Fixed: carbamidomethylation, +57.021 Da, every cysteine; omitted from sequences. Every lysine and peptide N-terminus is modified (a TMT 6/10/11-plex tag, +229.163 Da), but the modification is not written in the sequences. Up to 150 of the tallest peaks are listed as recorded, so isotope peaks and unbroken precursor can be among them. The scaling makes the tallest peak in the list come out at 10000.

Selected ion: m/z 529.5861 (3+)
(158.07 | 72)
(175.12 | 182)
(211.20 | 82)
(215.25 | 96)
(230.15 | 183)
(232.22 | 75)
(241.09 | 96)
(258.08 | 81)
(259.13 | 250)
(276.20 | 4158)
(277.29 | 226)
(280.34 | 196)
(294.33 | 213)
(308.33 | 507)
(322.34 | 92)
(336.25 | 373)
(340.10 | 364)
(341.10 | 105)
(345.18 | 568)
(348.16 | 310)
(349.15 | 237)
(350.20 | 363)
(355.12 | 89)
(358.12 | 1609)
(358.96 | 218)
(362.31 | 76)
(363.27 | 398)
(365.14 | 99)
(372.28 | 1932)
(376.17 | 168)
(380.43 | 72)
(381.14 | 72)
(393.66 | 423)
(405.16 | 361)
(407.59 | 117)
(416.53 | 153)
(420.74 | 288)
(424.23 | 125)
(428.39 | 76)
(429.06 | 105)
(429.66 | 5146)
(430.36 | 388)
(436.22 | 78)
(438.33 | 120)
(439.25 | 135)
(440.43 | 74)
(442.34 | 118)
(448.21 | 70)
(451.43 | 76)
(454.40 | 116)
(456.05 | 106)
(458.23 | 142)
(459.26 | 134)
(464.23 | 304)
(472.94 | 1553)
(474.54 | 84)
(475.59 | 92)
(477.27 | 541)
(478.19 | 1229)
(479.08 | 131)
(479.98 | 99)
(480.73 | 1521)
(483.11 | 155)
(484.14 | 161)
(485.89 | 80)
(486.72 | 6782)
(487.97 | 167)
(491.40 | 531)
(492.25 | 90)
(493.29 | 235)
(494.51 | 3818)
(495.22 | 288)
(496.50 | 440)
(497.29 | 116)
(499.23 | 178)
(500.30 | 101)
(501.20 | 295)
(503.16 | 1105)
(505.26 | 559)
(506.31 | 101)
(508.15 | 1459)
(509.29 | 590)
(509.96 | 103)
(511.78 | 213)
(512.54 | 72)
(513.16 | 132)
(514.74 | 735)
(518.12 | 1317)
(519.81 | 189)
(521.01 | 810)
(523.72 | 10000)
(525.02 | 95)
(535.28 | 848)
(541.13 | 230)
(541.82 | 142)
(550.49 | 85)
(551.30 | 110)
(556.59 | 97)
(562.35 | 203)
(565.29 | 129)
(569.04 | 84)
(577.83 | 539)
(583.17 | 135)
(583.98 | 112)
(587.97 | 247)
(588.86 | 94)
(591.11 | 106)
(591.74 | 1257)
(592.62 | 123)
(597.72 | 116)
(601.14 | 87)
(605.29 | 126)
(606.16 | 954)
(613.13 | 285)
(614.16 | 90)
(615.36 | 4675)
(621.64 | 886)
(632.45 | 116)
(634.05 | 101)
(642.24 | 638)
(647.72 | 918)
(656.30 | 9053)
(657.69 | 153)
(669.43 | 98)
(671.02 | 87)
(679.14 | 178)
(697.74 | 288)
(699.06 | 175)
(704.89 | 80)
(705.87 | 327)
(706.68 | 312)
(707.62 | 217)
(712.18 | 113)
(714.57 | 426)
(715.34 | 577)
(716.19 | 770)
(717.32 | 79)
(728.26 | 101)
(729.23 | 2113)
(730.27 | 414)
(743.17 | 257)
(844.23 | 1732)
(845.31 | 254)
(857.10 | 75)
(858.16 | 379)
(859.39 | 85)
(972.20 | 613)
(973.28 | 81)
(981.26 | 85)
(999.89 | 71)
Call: DCTHDNPLETR
ID confidence: 99%
Competing matches: none
Molecular formula: C61[13C]4H104N19[15N]O24S
Monoisotopic mass: 1585.7358 Da
Error: +0.4 ppm
Share of listed intensity explained: 62%
Cleavages seen: 9 of 10
From protein: Sodium/potassium-transporting ATPase subunit alpha-3 (Atp1a3, Q6PIC6)
Residues: 220-230
Peptide ends: one end was not made by the enzyme
Stretches of unproven order: T10-R11
Explained peaks: 276.20: y2 | 345.18: b1 | 372.28: b4 2+ | 405.16: y3 | 429.66: b5 2+ | 478.19: b6-NH3 2+ or b6-H2O 2+ | 486.72: b6 2+ | 501.20: y4-NH3 | 505.26: b2 | 506.31: b2 M+1 | 518.12: y4 | 523.72: precursor-H2O 3+ | 535.28: b7 2+ | 591.74: b8 2+ | 606.16: b3 | 615.36: y5 | 621.64: y10 2+ | 647.72: b9-NH3 2+ or b9-H2O 2+ | 656.30: b9 2+ | 729.23: y6 | 730.27: y6 M+1 | 743.17: b4 | 844.23: y7 | 845.31: y7 M+1 | 858.16: b5 | 972.20: b6 | 973.28: b6 M+1

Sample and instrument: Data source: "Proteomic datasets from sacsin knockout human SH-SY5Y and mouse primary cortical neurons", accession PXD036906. Species sampled: Mus musculus. The proteins were cleaved with trypsin. Fragment ions were generated by CID. Fragment m/z values are accurate only to about 0.5.